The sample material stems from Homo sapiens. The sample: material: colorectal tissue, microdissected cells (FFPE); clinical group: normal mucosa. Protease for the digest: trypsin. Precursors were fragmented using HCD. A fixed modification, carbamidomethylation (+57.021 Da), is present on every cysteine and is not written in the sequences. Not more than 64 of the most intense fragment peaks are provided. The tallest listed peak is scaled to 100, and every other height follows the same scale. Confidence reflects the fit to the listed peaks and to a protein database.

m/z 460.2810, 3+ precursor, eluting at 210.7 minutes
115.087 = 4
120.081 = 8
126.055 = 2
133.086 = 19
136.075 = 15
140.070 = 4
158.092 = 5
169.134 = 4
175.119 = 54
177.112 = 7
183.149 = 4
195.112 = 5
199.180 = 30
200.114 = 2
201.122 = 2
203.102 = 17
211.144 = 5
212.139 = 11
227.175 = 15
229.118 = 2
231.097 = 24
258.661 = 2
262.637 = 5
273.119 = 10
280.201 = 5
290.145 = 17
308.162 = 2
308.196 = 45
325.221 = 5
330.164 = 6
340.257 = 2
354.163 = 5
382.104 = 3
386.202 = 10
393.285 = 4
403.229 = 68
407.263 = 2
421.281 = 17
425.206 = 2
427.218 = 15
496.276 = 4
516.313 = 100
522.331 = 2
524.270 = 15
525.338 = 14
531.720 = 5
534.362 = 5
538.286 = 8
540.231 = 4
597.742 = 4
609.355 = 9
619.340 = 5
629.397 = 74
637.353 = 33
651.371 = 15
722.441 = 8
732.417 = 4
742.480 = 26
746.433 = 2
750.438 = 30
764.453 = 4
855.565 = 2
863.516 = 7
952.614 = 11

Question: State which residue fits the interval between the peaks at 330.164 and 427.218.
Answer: Observed 97.054, residue mass 97.053, matched to proline (P).

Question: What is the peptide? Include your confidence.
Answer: TEVPPLLLILDR
Certainty: almost certain, 99%

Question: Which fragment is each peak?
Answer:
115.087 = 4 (?)
120.081 = 8 (?)
126.055 = 2 (?)
133.086 = 19 (?)
136.075 = 15 (?)
140.070 = 4 (?)
158.092 = 5 (y1-NH3)
169.134 = 4 (?)
175.119 = 54 (y1)
177.112 = 7 (?)
183.149 = 4 (internal PL-CO)
195.112 = 5 (internal PP)
199.180 = 30 (internal LL-CO)
200.114 = 2 (?)
201.122 = 2 (internal EV-CO)
203.102 = 17 (a2)
211.144 = 5 (internal PL)
212.139 = 11 (?)
227.175 = 15 (internal LL)
229.118 = 2 (internal EV)
231.097 = 24 (b2)
258.661 = 2 (y4++)
262.637 = 5 (?)
273.119 = 10 (y2-NH3)
280.201 = 5 (?)
290.145 = 17 (y2)
308.162 = 2 (?)
308.196 = 45 (internal PPL)
325.221 = 5 (?)
330.164 = 6 (b3)
340.257 = 2 (internal LLL)
354.163 = 5 (?)
382.104 = 3 (?)
386.202 = 10 (y3-NH3)
393.285 = 4 (?)
403.229 = 68 (y3)
407.263 = 2 (internal VPPL)
421.281 = 17 (internal PPLL)
425.206 = 2 (?)
427.218 = 15 (b4)
496.276 = 4 (a5)
516.313 = 100 (y4)
522.331 = 2 (?)
524.270 = 15 (b5)
525.338 = 14 (y9++)
531.720 = 5 (?)
534.362 = 5 (internal PPLLL)
538.286 = 8 (?)
540.231 = 4 (?)
597.742 = 4 (?)
609.355 = 9 (a6)
619.340 = 5 (b6-H2O)
629.397 = 74 (y5)
637.353 = 33 (b6)
651.371 = 15 (?)
722.441 = 8 (a7)
732.417 = 4 (?)
742.480 = 26 (y6)
746.433 = 2 (?)
750.438 = 30 (b7)
764.453 = 4 (?)
855.565 = 2 (y7)
863.516 = 7 (b8)
952.614 = 11 (y8)